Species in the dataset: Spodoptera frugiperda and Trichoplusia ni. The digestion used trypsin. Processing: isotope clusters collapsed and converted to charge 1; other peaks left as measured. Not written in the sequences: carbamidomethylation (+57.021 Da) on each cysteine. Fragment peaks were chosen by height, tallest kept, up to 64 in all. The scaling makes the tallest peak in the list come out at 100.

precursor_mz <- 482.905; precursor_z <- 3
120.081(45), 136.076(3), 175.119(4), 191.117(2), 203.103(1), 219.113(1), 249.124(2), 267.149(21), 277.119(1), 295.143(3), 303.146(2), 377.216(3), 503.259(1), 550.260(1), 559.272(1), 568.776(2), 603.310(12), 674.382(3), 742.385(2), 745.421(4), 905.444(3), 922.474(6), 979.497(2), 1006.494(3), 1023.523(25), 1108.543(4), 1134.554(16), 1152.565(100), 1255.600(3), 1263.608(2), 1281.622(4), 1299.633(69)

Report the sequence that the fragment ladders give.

Neutral mass 1445.693 Da (precursor m/z 482.905, 3+).

The y series is read from the C-terminus and starts from water plus a proton (19.018):
y1 175.119: +156.101 = R
y3 377.216: +202.097 = a gap consistent with A + M, or T + T
y5 603.310: +226.094 = a gap consistent with E + P
y7 922.474: +319.164 = a gap consistent with R + Y
y8 1023.523: +101.049 = T
y9 1152.565: +129.042 = E
y10 1299.633: +147.068 = F
The last y ion falls 147.07 short of MH+, which corresponds to F

Reading, N- to C-terminus: FFET[319.164][226.094][202.097]R (unresolved stretches are given as masses).

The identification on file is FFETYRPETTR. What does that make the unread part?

- YR: calculated 319.164, observed 319.164
- PE: calculated 226.095, observed 226.094
- TT: calculated 202.095, observed 202.097
Calculated mass 1445.694 Da; observed 1445.693 Da.

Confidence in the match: almost certain, 99%
Fragment matches: 120.081 [imm. F] | 136.076 [imm. Y] | 175.119 [y1] | 203.103 [int TT] | 249.124 [int FE-CO] | 267.149 [a2] | 277.119 [int FE] | 295.143 [b2] | 377.216 [y3] | 503.259 [y8-H2O++] | 550.260 [int ETYR] | 603.310 [y5] | 742.385 [y6-NH3] | 905.444 [y7-NH3] | 922.474 [y7] | 1006.494 [y8-NH3] | 1023.523 [y8] | 1134.554 [y9-H2O] | 1152.565 [y9] | 1281.622 [y10-H2O] | 1299.633 [y10]